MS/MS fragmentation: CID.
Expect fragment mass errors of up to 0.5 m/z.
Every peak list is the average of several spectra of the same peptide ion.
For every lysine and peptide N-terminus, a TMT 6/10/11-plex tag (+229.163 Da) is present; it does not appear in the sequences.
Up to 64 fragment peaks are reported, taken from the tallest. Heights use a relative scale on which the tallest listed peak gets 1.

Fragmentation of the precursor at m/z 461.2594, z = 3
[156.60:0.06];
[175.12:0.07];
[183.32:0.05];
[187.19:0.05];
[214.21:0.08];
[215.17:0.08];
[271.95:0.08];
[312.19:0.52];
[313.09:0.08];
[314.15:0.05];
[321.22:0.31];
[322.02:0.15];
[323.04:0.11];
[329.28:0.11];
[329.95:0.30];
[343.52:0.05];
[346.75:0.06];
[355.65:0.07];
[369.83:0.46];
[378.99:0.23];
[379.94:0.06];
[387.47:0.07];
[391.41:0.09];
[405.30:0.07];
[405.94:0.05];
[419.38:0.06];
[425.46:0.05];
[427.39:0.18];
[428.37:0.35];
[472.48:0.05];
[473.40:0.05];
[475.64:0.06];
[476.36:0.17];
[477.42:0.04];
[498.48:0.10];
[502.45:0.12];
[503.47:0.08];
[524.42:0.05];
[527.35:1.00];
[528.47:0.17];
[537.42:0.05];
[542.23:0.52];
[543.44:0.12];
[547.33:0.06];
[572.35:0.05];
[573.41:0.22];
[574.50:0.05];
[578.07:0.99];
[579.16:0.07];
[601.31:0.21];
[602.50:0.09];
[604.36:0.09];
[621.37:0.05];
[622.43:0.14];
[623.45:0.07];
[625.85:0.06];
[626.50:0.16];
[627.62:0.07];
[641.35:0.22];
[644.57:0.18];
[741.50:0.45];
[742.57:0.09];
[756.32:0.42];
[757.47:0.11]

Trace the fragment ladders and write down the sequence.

Neutral mass 1380.756 Da (precursor m/z 461.2594, 3+).

Reading the y ions from the C-terminus, with water plus a proton (19.018) as the start:
y1 175.12: +156.10 = R
y2 312.19: +137.07 = H
y4 542.23: +230.04 = maybe D + D, or E + T, or M + V; order not shown
y5 641.35: +99.12 = V
y6 756.32: +114.97 = D
MH+ minus the last y ion: 625.44 = a stretch of undetermined residues

b ladder, read from the N-terminal end, beginning with a proton (1.007):
b1 329.28: +328.27 = V with the terminal +229.16
b ion 626.50: +297.22 = a stretch of undetermined residues
b ion 741.50: +115.00 = D

So far the sequence reads V[297.22]DV[230.04]HR, with masses in place of the unread parts.

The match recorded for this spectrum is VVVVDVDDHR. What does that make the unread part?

297.22 = VVV (calculated 297.205)
230.04 = DD (calculated 230.054)
The peptide's calculated mass is 1380.756 Da.

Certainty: 99%
Labelled peaks:
mz,ion
156.60,y2^2
175.12,y1
271.95,y4^2
312.19,y2
321.22,y5^2
329.28,b1
378.99,y6^2
428.37,b2 or y7^2
527.35,y9^2 or b3
542.23,y4
604.36,b9^2
626.50,b4
627.62,b4 M+1
641.35,y5
741.50,b5
742.57,b5 M+1
756.32,y6
757.47,y6 M+1